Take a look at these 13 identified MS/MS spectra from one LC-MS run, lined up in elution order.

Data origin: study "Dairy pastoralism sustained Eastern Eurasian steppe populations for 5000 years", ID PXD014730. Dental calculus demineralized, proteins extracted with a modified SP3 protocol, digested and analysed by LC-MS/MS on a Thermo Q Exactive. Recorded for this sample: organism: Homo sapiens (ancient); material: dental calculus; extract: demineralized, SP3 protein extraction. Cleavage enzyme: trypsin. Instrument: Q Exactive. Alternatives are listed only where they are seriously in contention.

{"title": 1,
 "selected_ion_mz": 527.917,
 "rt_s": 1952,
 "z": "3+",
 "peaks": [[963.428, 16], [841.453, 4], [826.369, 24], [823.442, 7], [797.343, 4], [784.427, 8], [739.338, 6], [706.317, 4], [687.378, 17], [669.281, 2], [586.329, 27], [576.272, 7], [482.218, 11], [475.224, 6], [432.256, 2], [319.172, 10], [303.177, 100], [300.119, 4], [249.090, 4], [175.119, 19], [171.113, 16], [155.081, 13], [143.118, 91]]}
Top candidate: GIM[Oxidation]TTVHSYTGDQR (0.99)
Backbone bonds with an ion: 8 of 13
Precursor neutral mass: 1580.729 Da
Fragment matches: a2+ 143.118, b2+ 171.113, y1+ 175.119, internal M[Oxidation]T 249.090, y2+ 303.177, y4+ 475.224, y8++ 482.218, y5+ 576.272, y12++ 706.317, y6+ 739.338, y7+ 826.369, y8+ 963.428

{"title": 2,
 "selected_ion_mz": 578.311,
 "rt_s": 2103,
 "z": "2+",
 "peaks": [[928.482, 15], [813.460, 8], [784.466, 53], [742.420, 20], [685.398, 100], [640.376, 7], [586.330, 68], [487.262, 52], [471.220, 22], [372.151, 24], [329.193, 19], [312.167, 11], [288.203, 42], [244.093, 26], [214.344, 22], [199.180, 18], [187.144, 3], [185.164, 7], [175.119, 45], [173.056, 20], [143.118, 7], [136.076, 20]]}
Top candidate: DGAQVVVGTPGR (0.99)
Backbone bonds with an ion: 8 of 11
Precursor neutral mass: 1154.607 Da
Fragment matches: b2+ 173.056, y1+ 175.119, b3+ 244.093, y3-NH3+ 312.167, y3+ 329.193, b4+ 372.151, b5+ 471.220, y5+ 487.262, y6+ 586.330, y7+ 685.398, y8+ 784.466

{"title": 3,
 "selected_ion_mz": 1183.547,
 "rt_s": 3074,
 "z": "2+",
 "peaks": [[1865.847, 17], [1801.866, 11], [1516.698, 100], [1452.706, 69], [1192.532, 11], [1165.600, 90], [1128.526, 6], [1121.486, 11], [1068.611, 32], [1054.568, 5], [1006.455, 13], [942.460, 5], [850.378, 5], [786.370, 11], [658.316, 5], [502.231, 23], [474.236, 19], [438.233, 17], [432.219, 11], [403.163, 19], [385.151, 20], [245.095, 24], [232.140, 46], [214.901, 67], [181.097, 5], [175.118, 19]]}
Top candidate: M[Oxidation]PSAVGYQPNLADEM[Oxidation]GQLQER (0.90)
Backbone bonds with an ion: 9 of 20
Precursor neutral mass: 2365.079 Da
Fragment matches: y1+ 175.118, b2-CH4SO+ 181.097, b2+ 245.095, b4-H2O+ 385.151, b4+ 403.163, y3+ 432.219, b5-CH4SO+ 438.233, a5+ 474.236, b5+ 502.231, b7-CH4SO+ 658.316, b8-CH4SO+ 786.370, b8+ 850.378, y8-CH4SO+ 942.460, y8+ 1006.455, y9+ 1121.486, y10-CH4SO+ 1128.526, y10+ 1192.532, y13-CH4SO+ 1452.706, y13+ 1516.698

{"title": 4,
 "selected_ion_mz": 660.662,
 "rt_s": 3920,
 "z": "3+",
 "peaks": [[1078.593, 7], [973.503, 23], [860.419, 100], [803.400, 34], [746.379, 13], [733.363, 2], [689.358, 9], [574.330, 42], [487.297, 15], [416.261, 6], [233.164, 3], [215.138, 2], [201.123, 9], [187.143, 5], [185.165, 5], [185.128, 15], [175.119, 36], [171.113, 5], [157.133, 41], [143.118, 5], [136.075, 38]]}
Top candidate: AISESDAFSVIGGGDSAAAVR (0.99)
Backbone bonds with an ion: 10 of 20
Precursor neutral mass: 1978.964 Da
Fragment matches: internal IG-CO 143.118, a2+ 157.133, internal IG 171.113, y1+ 175.119, b2+ 185.128, internal IS 201.123, y4+ 416.261, y5+ 487.297, y6+ 574.330, y7+ 689.358, y8+ 746.379, y9+ 803.400, y10+ 860.419, y11+ 973.503

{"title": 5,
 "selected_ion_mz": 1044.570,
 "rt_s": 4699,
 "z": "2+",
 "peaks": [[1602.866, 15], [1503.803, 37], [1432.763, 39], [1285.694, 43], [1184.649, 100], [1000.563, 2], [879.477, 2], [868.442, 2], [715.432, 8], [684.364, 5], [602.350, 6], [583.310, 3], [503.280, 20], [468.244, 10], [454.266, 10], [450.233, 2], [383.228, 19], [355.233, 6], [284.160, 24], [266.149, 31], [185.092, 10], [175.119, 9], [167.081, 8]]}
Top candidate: TTPSVVAFTPSGEVLVGEVAK (0.90)
Backbone bonds with an ion: 9 of 20
Precursor neutral mass: 2087.125 Da
Fragment matches: b2-H2O+ 185.092, internal PSV-H2O 266.149, internal PSV 284.160, internal PSVV 383.228, internal PSVVA 454.266, b5-H2O+ 468.244, y5+ 503.280, internal PSGEVL 583.310, y6+ 602.350, y7+ 715.432, y10+ 1000.563, y12+ 1184.649, y13+ 1285.694, y14+ 1432.763, y15+ 1503.803, y16+ 1602.866

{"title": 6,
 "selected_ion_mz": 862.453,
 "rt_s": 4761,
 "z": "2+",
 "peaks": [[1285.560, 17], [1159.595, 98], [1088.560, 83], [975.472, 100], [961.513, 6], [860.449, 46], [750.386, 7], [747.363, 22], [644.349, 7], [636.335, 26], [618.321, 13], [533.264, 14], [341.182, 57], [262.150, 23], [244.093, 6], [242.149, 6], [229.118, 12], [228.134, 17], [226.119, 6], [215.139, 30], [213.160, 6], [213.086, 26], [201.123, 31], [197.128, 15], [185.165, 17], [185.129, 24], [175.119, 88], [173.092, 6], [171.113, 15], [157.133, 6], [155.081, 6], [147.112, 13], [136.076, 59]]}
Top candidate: [Gln->pyro-Glu]-QLPDKAIDLVDEAASR (0.99)
Backbone bonds with an ion: 10 of 15
Precursor neutral mass: 1722.891 Da
Fragment matches: internal AI-CO 157.133, y1+ 175.119, internal AI 185.129, internal LV-CO 185.165, a2+ 197.128, internal ID-CO 201.123, internal PD 213.086, internal LV 213.160, internal ID 229.118, y2+ 262.150, internal PDK 341.182, y5+ 533.264, b6-H2O+ 618.321, b6+ 636.335, y12++ 644.349, y7+ 747.363, y14++ 750.386, y8+ 860.449, y9+ 975.472, y10+ 1088.560, y11+ 1159.595

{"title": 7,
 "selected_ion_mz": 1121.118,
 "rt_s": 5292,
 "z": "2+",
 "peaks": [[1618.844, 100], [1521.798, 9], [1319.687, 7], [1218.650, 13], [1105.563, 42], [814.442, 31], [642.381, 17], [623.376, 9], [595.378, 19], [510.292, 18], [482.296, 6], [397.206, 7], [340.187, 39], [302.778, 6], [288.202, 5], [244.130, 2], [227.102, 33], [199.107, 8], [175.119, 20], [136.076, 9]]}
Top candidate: LGLPELPTTTIGSFPQTAEIR (0.90)
Backbone bonds with an ion: 9 of 20
Precursor neutral mass: 2240.221 Da
Fragment matches: y1+ 175.119, internal PT 199.107, internal PE 227.102, y2+ 288.202, internal LPE 340.187, internal GLPE 397.206, a5+ 482.296, b5+ 510.292, a6+ 595.378, b6+ 623.376, y7+ 814.442, y10+ 1105.563, y11+ 1218.650, y12+ 1319.687, y14+ 1521.798, y15+ 1618.844

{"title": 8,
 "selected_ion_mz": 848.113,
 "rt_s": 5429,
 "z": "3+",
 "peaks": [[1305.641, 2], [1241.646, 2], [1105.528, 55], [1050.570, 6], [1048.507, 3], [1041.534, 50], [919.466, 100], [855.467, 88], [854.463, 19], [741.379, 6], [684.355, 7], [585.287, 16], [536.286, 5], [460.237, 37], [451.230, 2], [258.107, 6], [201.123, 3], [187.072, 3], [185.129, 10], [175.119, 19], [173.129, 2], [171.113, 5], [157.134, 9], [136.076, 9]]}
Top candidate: VDIGEAVGIIAAQSIGEPGTQLTM[Oxidation]R (0.90)
Backbone bonds with an ion: 10 of 24
Precursor neutral mass: 2541.317 Da
Fragment matches: internal IA-CO 157.134, internal IG 171.113, internal SI-CO 173.129, y1+ 175.119, internal IA 185.129, internal GE 187.072, internal SI 201.123, internal GEA 258.107, y8-H2O++ 451.230, y8++ 460.237, y4+ 536.286, b6+ 585.287, b7+ 684.355, b8+ 741.379, b9+ 854.463, y8-CH4SO+ 855.467, y8+ 919.466, y10-CH4SO+ 1041.534, y9+ 1048.507, y10+ 1105.528, y12-CH4SO+ 1241.646, y12+ 1305.641

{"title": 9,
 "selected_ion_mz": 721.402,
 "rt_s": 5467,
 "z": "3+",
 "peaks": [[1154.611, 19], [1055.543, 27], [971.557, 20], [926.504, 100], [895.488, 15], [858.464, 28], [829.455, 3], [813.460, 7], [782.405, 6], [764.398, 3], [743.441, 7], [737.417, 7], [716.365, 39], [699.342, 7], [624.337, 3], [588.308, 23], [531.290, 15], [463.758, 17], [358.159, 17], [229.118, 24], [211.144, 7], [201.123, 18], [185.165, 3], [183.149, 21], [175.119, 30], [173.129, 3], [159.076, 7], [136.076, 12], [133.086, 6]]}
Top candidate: TALGPDVAALVVEPIQGEAGVR (0.90)
Backbone bonds with an ion: 8 of 21
Precursor neutral mass: 2161.184 Da
Fragment matches: y1+ 175.119, internal PI-CO 183.149, internal VE-CO 201.123, internal PI 211.144, internal VE 229.118, y9++ 463.758, y5+ 531.290, y6+ 588.308, y7-NH3+ 699.342, y7+ 716.365, y8+ 829.455, y9+ 926.504, y10+ 1055.543, y11+ 1154.611

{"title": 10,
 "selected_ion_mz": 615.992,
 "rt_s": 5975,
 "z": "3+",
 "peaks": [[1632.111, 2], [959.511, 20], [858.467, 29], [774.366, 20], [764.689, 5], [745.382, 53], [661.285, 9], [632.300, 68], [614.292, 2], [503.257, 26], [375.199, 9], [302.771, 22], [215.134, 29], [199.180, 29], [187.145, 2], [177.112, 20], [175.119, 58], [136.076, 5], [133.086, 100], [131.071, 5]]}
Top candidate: ILDM[Oxidation]GDLLTLIEQAER (0.99)
Backbone bonds with an ion: 9 of 15
Precursor neutral mass: 1844.954 Da
Fragment matches: y1+ 175.119, a2+ 199.180, y3+ 375.199, y4+ 503.257, y5-H2O+ 614.292, y5+ 632.300, b6+ 661.285, y6+ 745.382, b7+ 774.366, y7+ 858.467, y8+ 959.511

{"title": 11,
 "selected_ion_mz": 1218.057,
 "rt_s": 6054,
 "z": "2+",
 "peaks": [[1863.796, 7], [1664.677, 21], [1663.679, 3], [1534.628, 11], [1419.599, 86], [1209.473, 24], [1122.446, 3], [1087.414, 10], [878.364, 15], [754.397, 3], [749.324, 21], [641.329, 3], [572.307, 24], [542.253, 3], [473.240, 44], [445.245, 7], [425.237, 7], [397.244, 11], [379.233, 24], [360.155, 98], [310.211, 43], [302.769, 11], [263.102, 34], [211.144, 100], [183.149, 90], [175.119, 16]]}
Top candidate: DFPIVSIEDPLSEDEWDDWK (0.99)
Backbone bonds with an ion: 11 of 19
Precursor neutral mass: 2434.099 Da
Fragment matches: internal PI-CO 183.149, internal PI 211.144, b2+ 263.102, internal PIV 310.211, b3+ 360.155, internal PIVS 397.244, a4+ 445.245, b4+ 473.240, b5+ 572.307, b6-H2O+ 641.329, y5+ 749.324, y6+ 878.364, y8+ 1122.446, y9+ 1209.473, y11+ 1419.599, y12+ 1534.628, y13+ 1663.679, y15+ 1863.796

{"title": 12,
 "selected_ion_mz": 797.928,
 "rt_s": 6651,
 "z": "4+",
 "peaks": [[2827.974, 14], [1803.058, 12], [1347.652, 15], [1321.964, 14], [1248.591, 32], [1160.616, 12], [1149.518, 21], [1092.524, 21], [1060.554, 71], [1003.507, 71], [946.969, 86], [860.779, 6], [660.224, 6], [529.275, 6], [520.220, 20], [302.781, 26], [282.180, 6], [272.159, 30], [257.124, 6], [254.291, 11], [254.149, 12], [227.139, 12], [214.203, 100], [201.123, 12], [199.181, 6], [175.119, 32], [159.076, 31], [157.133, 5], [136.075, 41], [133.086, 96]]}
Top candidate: SALANAASIASLLLTTETLVVEKKEDEEDK (0.90)
Backbone bonds with an ion: 8 of 29
Precursor neutral mass: 3187.683 Da
Fragment matches: b2+ 159.076, b3-H2O+ 254.149, internal ANA 257.124, b3+ 272.159, y4+ 520.220, y16++ 946.969, y17++ 1003.507, y9+ 1149.518, y10+ 1248.591, y11+ 1347.652

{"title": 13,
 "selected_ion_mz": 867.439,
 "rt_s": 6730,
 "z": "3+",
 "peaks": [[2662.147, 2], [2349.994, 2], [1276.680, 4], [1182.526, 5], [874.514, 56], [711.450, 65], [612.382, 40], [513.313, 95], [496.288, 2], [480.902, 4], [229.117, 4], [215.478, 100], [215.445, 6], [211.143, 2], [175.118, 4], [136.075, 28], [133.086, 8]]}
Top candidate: VDGSSLFDFVDAASSDLYVVPQLR (0.90)
Backbone bonds with an ion: 7 of 23
Precursor neutral mass: 2599.295 Da
Fragment matches: Imm-Y 136.075, y1+ 175.118, internal DL 229.117, y4-NH3+ 496.288, y4+ 513.313, y5+ 612.382, y6+ 711.450, y7+ 874.514, b11+ 1182.526, y11+ 1276.680